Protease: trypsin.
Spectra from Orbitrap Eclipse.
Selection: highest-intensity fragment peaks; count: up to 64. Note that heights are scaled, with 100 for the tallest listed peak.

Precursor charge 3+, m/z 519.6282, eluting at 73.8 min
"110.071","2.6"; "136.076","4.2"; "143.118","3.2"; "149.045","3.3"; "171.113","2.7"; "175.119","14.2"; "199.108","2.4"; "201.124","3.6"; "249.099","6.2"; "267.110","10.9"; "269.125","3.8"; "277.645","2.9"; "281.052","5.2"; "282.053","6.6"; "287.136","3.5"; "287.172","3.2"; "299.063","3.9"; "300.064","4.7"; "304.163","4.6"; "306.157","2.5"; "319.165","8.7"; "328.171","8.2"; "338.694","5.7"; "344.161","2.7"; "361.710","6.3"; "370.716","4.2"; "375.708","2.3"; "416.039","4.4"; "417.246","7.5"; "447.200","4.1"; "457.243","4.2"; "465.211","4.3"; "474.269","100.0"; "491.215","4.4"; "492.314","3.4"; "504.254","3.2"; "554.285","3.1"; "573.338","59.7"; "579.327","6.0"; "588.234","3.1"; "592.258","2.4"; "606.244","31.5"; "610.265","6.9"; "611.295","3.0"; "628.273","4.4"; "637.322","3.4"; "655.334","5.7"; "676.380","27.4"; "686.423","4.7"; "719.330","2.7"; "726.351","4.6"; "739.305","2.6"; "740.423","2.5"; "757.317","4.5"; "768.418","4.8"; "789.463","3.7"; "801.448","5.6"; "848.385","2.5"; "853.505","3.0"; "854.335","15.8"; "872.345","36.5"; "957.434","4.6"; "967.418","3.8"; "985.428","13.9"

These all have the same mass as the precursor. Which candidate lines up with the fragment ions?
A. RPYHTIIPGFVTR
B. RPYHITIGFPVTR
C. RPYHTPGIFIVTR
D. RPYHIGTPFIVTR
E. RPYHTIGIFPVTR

Option A, RPYHTIIPGFVTR. A count of matched b and y ions gives 10 for A, 7 for B, 5 for C, 4 for D and 7 for E.

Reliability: 99%
Interpreted peaks: 676.380 = y6, 175.119 = y1, 319.165 = b5-H2O(2+), 328.171 = b5(2+), 579.327 = y5, 655.334 = b5, 338.694 = y6(2+), 768.418 = b6, 136.076 = imm(Y), 789.463 = y7, 637.322 = b5-H2O, 554.285 = b4, 277.645 = b4(2+), 110.071 = imm(H), 740.423 = a6, 375.708 = b6-H2O(2+)
Apparently also in the isolation window: EHPTYEDIVGLER, charge 3, m/z 519.92; its peaks: 267.110 = b2, 304.163 = y2, 417.246 = y3, 465.211 = b4, 474.269 = y4, 573.338 = y5, 628.273 = b5, 686.423 = y6, 757.317 = b6, 801.448 = y7, 872.345 = b7, 985.428 = b8